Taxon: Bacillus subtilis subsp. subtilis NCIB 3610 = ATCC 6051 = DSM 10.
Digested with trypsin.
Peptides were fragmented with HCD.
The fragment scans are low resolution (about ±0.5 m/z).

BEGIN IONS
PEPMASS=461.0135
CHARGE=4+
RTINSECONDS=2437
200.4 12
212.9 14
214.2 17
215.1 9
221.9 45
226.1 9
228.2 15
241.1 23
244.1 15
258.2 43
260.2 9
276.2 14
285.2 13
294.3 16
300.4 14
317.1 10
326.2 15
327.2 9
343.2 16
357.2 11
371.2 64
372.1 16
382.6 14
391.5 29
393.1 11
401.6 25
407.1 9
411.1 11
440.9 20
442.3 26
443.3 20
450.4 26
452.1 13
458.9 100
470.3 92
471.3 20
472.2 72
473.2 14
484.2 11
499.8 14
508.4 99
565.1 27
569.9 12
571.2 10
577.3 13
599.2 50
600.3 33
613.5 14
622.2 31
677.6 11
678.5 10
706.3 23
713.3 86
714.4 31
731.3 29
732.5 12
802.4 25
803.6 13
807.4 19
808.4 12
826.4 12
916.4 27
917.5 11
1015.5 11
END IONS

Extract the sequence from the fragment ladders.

The precursor at m/z 461.0135 with charge 4+ has a neutral mass of 1840.025 Da.

y ladder from the C-terminus, baseline water + proton = 19.018:
y2 276.2: +257.2 = possibly A + W, or C(+57.02) + P, or E + K/Q, or R + T
y4 472.2: +196.0 = possibly P + V
y5 600.3: +128.1 = K/Q
y6 731.3: +131.0 = M
y7 802.4: +71.1 = A
y8 916.4: +114.0 = N
y9 1015.5: +99.1 = V
Beyond the last y ion, up to the whole peptide (MH+): 825.5 = residues not identified by this step

b-ion series, N-terminus onward, starting at 1.007 (a proton):
b2 258.2: +257.2 = possibly A + W, or C(+57.02) + P, or E + K/Q, or R + T
b3 371.2: +113.0 = L/I
b4 470.3: +99.1 = V
b5 599.2: +128.9 = E
b6 713.3: +114.1 = N
b7 826.4: +113.1 = L/I

That gives (257.2 Da)LVENLVNAM(K/Q)(196.0 Da)(257.2 Da); these steps do not settle the rest. Any L could be I.

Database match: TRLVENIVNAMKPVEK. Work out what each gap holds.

TR accounts for the 257.2 gap (calc. 257.149).
PV accounts for the 196.0 gap (calc. 196.121).
EK accounts for the 257.2 gap (calc. 257.138).
Its calculated mass is 1840.024 Da, and the precursor gives 1840.025.

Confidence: 99%
Matched peaks: 276.2 (y2), 472.2 (y4), 600.3 (y5), 731.3 (y6), 802.4 (y7), 401.6 (y7²⁺), 916.4 (y8), 458.9 (y8²⁺), 1015.5 (y9), 508.4 (y9²⁺), 565.1 (y10²⁺), 622.2 (y11²⁺), 258.2 (b2), 371.2 (b3), 470.3 (b4), 599.2 (b5), 713.3 (b6), 826.4 (b7), 241.1 (b2-NH3), 343.2 (a3), 442.3 (a4), 372.1 (b3 M+1), 471.3 (b4 M+1), 473.2 (y4 M+1), 714.4 (b6 M+1), 732.5 (y6 M+1), 803.6 (y7 M+1), 917.5 (y8 M+1)